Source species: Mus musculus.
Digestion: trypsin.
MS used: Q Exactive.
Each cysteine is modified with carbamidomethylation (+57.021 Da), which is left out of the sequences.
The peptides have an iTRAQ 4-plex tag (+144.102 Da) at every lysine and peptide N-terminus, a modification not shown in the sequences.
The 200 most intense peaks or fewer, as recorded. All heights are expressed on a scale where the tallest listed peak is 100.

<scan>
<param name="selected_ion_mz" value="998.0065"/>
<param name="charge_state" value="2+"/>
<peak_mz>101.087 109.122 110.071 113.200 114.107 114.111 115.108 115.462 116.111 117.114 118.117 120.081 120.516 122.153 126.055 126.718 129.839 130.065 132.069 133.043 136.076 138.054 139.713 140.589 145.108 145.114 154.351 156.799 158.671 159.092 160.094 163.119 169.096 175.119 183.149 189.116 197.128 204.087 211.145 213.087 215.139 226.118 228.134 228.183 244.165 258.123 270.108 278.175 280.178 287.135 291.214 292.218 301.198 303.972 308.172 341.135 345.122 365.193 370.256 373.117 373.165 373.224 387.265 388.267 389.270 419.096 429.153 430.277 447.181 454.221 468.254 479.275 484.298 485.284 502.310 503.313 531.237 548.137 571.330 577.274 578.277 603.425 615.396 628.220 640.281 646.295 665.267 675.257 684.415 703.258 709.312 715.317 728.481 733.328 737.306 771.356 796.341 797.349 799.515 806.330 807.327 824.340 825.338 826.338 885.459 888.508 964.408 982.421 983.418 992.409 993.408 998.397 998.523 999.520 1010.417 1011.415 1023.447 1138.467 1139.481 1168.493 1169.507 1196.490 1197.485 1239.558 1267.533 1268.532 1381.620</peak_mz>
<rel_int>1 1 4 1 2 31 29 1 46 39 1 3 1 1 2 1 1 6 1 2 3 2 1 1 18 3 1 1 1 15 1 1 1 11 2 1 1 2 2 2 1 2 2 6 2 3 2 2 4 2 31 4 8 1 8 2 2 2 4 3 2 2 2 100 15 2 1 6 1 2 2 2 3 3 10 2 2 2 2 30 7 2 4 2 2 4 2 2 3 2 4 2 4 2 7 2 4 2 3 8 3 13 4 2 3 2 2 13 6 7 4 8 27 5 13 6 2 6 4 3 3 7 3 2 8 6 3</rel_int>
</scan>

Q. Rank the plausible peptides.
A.
- YGPDCSWWALLNPK - confident, 99%

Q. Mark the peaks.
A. 114.107 = reporter, 114.111 = reporter, 115.108 = reporter, 116.111 = reporter, 117.114 = reporter, 118.117 = reporter M+1, 133.043 = imm(C(cam)), 136.076 = imm(Y), 145.108 = whole tag, 159.092 = imm(W), 160.094 = imm(W) M+1, 213.087 = internal PD, 228.134 = internal LN, 258.123 = internal WA, 270.108 = internal GPD, 280.178 = a1, 291.214 = y1, 292.218 = y1 M+1, 308.172 = b1, 365.193 = b2, 370.256 = y2-H2O, 373.117 = internal PDC, 373.165 = internal WW, 388.267 = y2, 389.270 = y2 M+1, 484.298 = y3-H2O, 485.284 = y3-NH3, 502.310 = y3, 503.313 = y3 M+1, 531.237 = internal SWWA, 577.274 = b4, 578.277 = b4 M+1, 615.396 = y4, 709.312 = a5, 728.481 = y5, 737.306 = b5, 796.341 = a6, 797.349 = a6 M+1, 799.515 = y6, 806.330 = b6-H2O, 807.327 = b6-H2O M+1, 824.340 = b6, 825.338 = b6 M+1, 826.338 = b6 M+2, 982.421 = a7, 983.418 = a7 M+1, 992.409 = b7-H2O, 993.408 = b7-H2O M+1, 1010.417 = b7, 1011.415 = b7 M+1, 1168.493 = a8, 1196.490 = b8, 1197.485 = b8 M+1, 1267.533 = b9, 1268.532 = b9 M+1

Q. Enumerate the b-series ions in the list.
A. b1, b2, b4, b5, b6, b7, b8 and b9.

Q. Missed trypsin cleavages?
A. None present.

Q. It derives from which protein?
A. Isoform 7 of Septin-4 (Septin4, P28661-7), residues 399 to 412.